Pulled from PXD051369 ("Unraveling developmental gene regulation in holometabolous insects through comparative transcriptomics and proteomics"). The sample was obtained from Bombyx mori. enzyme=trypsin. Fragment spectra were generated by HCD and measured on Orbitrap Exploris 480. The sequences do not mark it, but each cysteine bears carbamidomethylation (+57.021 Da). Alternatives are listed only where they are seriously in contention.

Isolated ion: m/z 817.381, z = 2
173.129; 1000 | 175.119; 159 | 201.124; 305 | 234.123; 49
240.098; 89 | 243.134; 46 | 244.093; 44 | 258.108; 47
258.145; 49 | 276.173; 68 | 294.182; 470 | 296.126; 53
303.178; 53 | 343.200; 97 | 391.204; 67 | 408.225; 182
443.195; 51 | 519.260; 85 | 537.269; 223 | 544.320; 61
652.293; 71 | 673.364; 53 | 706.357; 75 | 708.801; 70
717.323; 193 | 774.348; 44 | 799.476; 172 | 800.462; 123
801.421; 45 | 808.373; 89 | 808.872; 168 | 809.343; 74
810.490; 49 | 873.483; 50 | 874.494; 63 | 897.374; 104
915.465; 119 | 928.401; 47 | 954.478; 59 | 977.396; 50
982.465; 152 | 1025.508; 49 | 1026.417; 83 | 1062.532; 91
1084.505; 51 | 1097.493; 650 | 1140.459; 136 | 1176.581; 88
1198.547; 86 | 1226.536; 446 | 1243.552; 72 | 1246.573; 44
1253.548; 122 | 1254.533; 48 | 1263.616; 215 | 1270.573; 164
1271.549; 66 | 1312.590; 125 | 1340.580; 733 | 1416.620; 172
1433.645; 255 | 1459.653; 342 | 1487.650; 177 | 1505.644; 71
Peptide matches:
* SIYGERFEDENFK, 0.99
PTMs: none
Elemental formula: C73H104N18O25
Share of listed intensity explained: 69%
Cleavages seen: 9 of 12
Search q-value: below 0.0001
Stretches of unproven order: S1-I2, G4-E5, F7-E8
Fragment annotation: 173.129 (a2+); 201.124 (b2+); 244.093 (int(EN)); 276.173 (y2-H2O+); 294.182 (y2+); 408.225 (y3+); 519.260 (y4-H2O+); 537.269 (y4+); 652.293 (y5+); 706.357 (b6+); 717.323 (y11++); 808.373 (prec-H2O++); 808.872 (prec-NH3++); 928.401 (y7+); 982.465 (b8+); 1084.505 (y8+); 1097.493 (b9+); 1198.547 (a10+); 1226.536 (b10+); 1253.548 (y10-NH3+); 1270.573 (y10+); 1312.590 (a11+); 1340.580 (b11+); 1416.620 (y11-NH3+); 1433.645 (y11+); 1459.653 (a12+); 1487.650 (b12+)